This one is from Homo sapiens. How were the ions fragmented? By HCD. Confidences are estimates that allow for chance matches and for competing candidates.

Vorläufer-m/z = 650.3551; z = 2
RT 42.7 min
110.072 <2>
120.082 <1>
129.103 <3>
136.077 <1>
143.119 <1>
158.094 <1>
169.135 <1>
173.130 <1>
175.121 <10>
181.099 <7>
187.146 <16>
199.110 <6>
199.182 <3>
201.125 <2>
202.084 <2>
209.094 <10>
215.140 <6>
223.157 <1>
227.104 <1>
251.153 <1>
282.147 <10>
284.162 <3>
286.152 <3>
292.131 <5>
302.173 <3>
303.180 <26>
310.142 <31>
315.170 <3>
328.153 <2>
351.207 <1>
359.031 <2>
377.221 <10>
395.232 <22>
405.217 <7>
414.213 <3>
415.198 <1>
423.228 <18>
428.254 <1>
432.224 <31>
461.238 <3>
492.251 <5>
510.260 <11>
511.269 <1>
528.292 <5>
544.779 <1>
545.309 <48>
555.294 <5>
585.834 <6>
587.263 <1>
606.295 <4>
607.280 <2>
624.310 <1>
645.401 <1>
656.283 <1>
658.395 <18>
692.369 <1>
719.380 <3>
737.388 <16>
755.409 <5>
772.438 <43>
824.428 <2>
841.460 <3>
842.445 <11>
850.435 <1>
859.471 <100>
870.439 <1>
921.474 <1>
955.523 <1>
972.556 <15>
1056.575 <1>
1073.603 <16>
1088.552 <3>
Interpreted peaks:
y1-NH3	158.094
internal LS-CO	173.130
y1	175.121
internal TL-CO	187.146
a2	199.110
internal LS	201.125
internal SN	202.084
b2-H2O	209.094
internal TL	215.140
b2	227.104
internal TLS-H2O	284.162
y2-NH3	286.152
internal TLS	302.173
y2	303.180
b3-H2O	310.142
internal LSN	315.170
b3	328.153
y3-H2O	414.213
y3-NH3	415.198
b4-H2O	423.228
internal LSNI	428.254
y3	432.224
b5-H2O	510.260
y4	545.309
y10++	585.834
b6-H2O	624.310
y5	658.395
b7-H2O	737.388
y6-NH3	755.409
y6	772.438
y7-H2O	841.460
y7-NH3	842.445
y7	859.471
y8-NH3	955.523
y8	972.556
y9-NH3	1056.575
y9	1073.603
Rank 1: EPTLSNIIEQR
Est. probability: 99%
Competing matches: none in contention
Modifications: none
Molecular formula: C55H94N16O20
Precursor mass error: +9.7 ppm
Cleavages seen: 10 of 10
From protein: ATPase GET3 (GET3, O43681)
Residues: 25-35
Protein's organism: Homo sapiens
Measured neutral mass: 1298.696 Da
Order not fixed by the main ion series: none